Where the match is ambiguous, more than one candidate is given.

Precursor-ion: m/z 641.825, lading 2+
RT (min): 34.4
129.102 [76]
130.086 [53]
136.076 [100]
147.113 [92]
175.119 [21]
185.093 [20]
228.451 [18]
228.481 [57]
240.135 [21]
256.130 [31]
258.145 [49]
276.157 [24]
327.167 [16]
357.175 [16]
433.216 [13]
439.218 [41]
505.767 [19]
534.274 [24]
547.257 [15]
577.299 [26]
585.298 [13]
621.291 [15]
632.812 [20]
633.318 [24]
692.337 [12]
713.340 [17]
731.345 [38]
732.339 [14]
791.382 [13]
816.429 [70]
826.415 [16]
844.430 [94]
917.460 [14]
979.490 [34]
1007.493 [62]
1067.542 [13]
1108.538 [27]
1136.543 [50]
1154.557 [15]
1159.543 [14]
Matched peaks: 129.102 y1-H2O, 130.086 y1-NH3, 136.076 Imm-Y, 147.113 y1, 185.093 internal PS, 258.145 y2-H2O, 276.157 y2, 357.175 b6-H2O++, 433.216 b3, 439.218 y3, 547.257 b4, 577.299 y9++, 632.812 parent-H2O++, 633.318 parent-NH3++, 713.340 b6-H2O, 731.345 b6, 816.429 a7, 826.415 b7-H2O, 844.430 b7, 1007.493 b8, 1108.538 a9, 1136.543 b9
What it could be:
1. EFRNPSIYEK (high, 99%)
Mods: none
Molecular formula: C58H87N15O18
Calculated mass: 1281.6354 Da
Cleavages seen: 7 of 9
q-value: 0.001
Precursor neutral mass: 1281.635 Da

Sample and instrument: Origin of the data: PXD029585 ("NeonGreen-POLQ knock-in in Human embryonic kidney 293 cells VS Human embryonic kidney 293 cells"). Sample origin: Homo sapiens. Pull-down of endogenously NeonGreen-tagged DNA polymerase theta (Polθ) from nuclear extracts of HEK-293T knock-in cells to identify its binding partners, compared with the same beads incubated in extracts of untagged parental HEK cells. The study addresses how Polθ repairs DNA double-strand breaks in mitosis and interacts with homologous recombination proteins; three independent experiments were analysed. Sample conditions: strain: HEK-293T; material: nuclear extract; extract: mNeonGreen-Trap immunoprecipitation. enzyme=trypsin. Instrument = Orbitrap Exploris 480; fragmentation = HCD.